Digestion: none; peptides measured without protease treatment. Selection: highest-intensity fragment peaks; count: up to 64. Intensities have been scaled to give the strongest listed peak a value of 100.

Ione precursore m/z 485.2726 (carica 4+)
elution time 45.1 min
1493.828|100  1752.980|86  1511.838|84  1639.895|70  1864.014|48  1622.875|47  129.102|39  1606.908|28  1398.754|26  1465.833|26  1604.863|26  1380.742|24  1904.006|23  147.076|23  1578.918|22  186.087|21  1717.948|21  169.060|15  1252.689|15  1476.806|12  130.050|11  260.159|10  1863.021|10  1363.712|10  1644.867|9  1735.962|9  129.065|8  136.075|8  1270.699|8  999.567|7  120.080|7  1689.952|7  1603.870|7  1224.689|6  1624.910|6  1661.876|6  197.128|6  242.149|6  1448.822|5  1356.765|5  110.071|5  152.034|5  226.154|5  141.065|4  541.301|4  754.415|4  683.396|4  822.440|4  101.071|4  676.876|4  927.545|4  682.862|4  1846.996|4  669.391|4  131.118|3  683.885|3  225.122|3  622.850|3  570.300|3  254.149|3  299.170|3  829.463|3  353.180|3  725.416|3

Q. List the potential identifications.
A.
1) GQLQIQRDGIYRLHIQ, 0.99

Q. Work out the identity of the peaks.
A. 147.076 is y1 | 260.159 is y2 | 829.463 is y6 | 999.567 is y8 | 1270.699 is y10 | 1398.754 is y11 | 1511.838 is y12 | 1639.895 is y13 | 1752.980 is y14 | 186.087 is b2 | 299.170 is b3 | 129.065 is y1-H2O | 130.050 is y1-NH3 | 242.149 is y2-H2O | 1252.689 is y10-H2O | 1380.742 is y11-H2O | 1493.828 is y12-H2O | 1622.875 is y13-NH3 | 1735.962 is y14-NH3 | 1863.021 is y15-H2O | 1864.014 is y15-NH3 | 169.060 is b2-NH3 | 1661.876 is b14-NH3 | 101.071 is Imm-Q | 110.071 is Imm-H | 136.075 is Imm-Y